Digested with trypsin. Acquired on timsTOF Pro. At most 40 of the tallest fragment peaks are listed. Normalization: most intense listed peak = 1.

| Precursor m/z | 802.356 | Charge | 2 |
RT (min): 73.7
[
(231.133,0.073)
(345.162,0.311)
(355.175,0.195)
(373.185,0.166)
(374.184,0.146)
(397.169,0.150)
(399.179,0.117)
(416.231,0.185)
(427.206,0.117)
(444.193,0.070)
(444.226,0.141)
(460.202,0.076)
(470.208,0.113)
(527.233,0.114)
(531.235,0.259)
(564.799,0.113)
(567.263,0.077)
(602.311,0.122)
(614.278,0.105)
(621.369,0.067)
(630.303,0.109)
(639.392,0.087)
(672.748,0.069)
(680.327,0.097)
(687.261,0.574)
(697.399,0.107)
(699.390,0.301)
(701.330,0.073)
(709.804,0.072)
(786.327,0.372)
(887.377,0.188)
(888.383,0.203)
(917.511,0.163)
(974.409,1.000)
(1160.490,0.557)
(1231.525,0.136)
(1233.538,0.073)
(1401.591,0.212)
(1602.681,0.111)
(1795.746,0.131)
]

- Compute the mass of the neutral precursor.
  Take the m/z, subtract 1.00728, multiply what remains by 2, and you get 1602.697 Da.

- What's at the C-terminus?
  Residue: lysine (K).

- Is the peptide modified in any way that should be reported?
  Yes, record carbamidomethylation on C9 and carbamidomethylation on C11.

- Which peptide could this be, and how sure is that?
  VSWAWSTVC[+57.0215]GC[+57.0215]YK [99%]

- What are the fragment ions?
  b3-H2O: 355.175
b3: 373.185
a4: 416.231
y7 2+: 444.193
b4: 444.226
y3: 470.208
y4: 527.233
int SWAW: 531.235
a5: 602.311
b5: 630.303
y5: 687.261
y6: 786.327
y7: 887.377
y7 13C: 888.383
y8: 974.409
y9: 1160.490
y10: 1231.525